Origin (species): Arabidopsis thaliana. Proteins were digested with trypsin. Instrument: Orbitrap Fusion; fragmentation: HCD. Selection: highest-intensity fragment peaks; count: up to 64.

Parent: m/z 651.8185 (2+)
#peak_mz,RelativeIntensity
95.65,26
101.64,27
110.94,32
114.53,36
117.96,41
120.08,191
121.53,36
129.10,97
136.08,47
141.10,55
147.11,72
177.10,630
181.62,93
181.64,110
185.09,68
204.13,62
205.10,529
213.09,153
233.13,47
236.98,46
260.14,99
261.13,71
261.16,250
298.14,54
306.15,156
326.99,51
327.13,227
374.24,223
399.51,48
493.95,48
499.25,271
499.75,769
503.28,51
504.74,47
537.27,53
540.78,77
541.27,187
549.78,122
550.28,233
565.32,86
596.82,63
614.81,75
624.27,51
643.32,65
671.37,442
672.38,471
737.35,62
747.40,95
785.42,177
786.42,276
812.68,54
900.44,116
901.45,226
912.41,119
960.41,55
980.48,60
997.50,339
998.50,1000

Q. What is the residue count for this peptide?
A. Number of residues: 13.

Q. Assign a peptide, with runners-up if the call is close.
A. GFTPDNPAELGGK (99%)

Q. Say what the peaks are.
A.
ion	m/z
imm(F)	120.08
y1-H2O	129.10
y1	147.11
a2	177.10
int. PD-CO	185.09
y2	204.13
b2	205.10
int. PD	213.09
y3	261.16
int. PAE	298.14
b3	306.15
int. PDN	327.13
y4	374.24
y10++	499.25
y5	503.28
y11-H2O++	540.78
y11++	549.78
parent-NH3++	643.32
y7	671.37
y8	785.42
y9	900.44
y10-NH3	980.48
y10	997.50

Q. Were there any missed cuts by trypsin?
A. Count: 0.

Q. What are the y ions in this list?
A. y1, y2, y3, y4, y5, y7, y8, y9, y10 and y11.

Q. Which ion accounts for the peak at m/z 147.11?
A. The ion observed at m/z 147.11 is y1. It represents the last residue (K), charge 1+.

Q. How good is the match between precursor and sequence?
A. With a calculated m/z of 651.8199, the error comes to -2.1 ppm.